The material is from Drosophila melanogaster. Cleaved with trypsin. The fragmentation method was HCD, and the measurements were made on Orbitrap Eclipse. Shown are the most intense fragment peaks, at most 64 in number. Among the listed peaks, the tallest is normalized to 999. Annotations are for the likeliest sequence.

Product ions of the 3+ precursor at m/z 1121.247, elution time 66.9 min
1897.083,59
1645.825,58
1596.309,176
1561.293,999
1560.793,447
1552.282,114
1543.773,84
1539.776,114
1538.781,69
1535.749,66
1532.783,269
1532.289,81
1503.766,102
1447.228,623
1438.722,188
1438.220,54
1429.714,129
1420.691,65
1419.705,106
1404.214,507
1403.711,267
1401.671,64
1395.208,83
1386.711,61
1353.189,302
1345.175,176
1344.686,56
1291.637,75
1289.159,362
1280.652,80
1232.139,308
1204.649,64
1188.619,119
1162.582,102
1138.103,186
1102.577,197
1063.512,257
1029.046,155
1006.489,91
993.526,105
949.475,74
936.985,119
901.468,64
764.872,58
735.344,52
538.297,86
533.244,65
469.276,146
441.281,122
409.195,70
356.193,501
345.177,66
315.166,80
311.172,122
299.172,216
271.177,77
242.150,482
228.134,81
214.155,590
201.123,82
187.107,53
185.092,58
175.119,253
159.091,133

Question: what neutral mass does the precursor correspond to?
The value is 3360.719 Da, the product of (m/z − 1.00728) and 3.

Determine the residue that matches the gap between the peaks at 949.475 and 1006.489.
The residue mass of glycine (G) is 57.021, which matches the gap of 57.014.

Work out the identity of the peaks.
1447.228 -> y27++, 214.155 -> a2+, 1404.214 -> y26++ iso1, 356.193 -> b4+, 242.150 -> b2+, 1560.793 -> b16+, 1289.159 -> y24++, 1232.139 -> y23++, 1353.189 -> y25++, 1532.783 -> y29++ iso1, 1403.711 -> y26++, 1063.512 -> y10+, 175.119 -> y1+, 299.172 -> b3+, 1102.577 -> y20++, 1438.722 -> y27-NH3++, 1138.103 -> y21++, 1596.309 -> y31++, 1029.046 -> y19++, 469.276 -> b5+, 159.091 -> immonium W, 441.281 -> a5+, 936.985 -> y17++, 1188.619 -> y22++, 1552.282 -> y30-NH3++, 993.526 -> y18++, 1503.766 -> y28++, 1162.582 -> y11+, 1006.489 -> y9+, 538.297 -> b6-H2O+, 1543.773 -> b16-NH3+, 1395.208 -> y26-NH3++, 201.123 -> int(LS), 228.134 -> int(NI), 1532.289 -> y29++, 1280.652 -> y24-NH3++, 315.166 -> int(GGLS), 271.177 -> a3+, 949.475 -> y8+, 533.244 -> y4+, 1401.671 -> y13-NH3+, 901.468 -> y16++, 1645.825 -> y15+, 1344.686 -> y25-NH3++, 1438.220 -> y27-H2O++, 735.344 -> y6+

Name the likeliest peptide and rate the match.
(+57.02)-LAGGLSTQNSTAFAIARNIQQVGGTLTTWGDR [strong]

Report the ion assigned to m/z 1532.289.
The peak at m/z 1532.289 belongs to y29++, i.e. the last 29 residues (GLSTQNSTAFAIARNIQQVGGTLTTWGDR), charge 2+.

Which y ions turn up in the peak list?
y1, y4, y6, y8, y9, y10, y11, y15, y16, y17, y18, y19, y20, y21, y22, y23, y24, y25, y26, y27, y28, y29 and y31.

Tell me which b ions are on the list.
b2, b3, b4, b5 and b16.